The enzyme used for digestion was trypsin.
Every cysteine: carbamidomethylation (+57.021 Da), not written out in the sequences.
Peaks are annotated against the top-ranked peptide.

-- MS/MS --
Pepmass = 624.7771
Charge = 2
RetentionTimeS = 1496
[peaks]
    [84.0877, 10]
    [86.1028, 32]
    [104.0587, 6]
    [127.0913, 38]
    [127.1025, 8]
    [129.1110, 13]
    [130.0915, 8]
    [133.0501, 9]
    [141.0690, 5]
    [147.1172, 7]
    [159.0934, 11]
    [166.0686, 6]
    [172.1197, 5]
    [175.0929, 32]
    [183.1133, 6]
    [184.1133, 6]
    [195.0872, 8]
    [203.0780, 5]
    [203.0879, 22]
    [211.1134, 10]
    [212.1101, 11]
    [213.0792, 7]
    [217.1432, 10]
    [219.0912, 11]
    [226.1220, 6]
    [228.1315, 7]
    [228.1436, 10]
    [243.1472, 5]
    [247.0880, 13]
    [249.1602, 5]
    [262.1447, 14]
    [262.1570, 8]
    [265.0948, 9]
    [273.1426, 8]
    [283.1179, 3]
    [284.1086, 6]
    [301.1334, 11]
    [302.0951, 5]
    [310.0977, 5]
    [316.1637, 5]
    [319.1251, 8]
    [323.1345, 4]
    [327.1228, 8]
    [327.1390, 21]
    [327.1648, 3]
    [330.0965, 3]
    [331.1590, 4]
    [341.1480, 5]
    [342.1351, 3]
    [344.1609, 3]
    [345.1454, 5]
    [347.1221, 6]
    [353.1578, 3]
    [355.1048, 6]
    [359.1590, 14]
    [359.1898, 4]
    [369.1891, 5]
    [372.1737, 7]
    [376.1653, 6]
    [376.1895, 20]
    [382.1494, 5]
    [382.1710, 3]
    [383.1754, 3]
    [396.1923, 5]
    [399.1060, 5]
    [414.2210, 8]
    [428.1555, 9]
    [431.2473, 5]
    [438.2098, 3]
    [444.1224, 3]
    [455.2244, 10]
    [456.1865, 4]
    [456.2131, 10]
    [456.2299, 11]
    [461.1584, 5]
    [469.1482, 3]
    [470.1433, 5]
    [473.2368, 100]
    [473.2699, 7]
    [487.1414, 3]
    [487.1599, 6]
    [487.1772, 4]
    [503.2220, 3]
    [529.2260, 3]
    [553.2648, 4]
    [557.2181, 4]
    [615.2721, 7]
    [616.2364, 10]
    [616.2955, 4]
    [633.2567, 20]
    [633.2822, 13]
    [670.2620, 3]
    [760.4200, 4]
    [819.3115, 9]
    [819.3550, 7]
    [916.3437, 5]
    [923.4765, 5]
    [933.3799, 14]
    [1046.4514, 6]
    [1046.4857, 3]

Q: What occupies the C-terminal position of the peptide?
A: The residue is lysine (K).

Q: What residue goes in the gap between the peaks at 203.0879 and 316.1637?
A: gap=113.0758; residue=leucine or isoleucine (L/I); residue mass=113.0841

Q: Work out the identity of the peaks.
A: {"147.12": "y1", "262.14": "y2", "376.19": "y3", "473.24": "y4", "633.26": "y5", "819.36": "y6", "933.38": "y7", "1046.49": "y8", "203.09": "b2", "316.16": "b3", "616.30": "b5", "130.09": "y1-NH3", "359.16": "y3-NH3", "455.22": "y4-H2O", "456.21": "y4-NH3", "615.27": "y5-H2O", "616.24": "y5-NH3", "916.34": "y7-NH3", "175.09": "a2", "327.14": "PND internal", "414.22": "LNW internal", "461.16": "NWC internal", "487.16": "CPND internal", "159.09": "imm W"}

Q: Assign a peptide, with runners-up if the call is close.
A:
#1 AMLNWCPNDK (prob. 0.99)